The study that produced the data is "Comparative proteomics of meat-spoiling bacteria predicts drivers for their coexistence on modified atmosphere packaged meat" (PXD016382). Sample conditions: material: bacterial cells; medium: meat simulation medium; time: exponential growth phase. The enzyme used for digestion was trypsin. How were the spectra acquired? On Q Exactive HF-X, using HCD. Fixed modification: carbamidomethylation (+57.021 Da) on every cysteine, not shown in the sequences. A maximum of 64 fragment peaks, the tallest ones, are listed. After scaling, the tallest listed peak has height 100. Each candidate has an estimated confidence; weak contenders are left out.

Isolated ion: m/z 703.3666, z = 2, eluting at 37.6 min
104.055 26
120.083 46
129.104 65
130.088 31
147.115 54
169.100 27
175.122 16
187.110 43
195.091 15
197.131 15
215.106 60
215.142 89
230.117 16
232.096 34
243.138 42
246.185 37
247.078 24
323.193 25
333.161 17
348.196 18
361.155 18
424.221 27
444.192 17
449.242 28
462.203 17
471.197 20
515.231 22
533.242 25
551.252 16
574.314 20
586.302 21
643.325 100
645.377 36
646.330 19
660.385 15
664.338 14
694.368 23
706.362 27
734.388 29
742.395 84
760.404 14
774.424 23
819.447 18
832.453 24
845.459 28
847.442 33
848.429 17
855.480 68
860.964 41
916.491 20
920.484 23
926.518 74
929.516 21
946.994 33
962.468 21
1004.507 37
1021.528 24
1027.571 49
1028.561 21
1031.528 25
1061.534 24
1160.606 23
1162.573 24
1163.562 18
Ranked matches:
1. SGSFTALVGHTGSGK	almost certain
Chemical formula: C60H96N18O21
Precursor mass error: +13.4 ppm
Bonds covered: 10 of 14
Residues the ladder does not order: S1-S3, G12-G14
Peak labels:
- 120.083: immonium F
- 129.104: y1-H2O
- 130.088: y1-NH3
- 147.115: y1
- 187.110: y2-NH3
- 232.096: b3
- 348.196: y4
- 361.155: b4-H2O
- 449.242: y5
- 462.203: b5-H2O
- 533.242: b6-H2O
- 551.252: b6
- 586.302: y6
- 643.325: y7
- 646.330: b7-H2O
- 664.338: b7
- 694.368: precursor-H2O²⁺
- 742.395: y8
- 855.480: y9
- 926.518: y10
- 1027.571: y11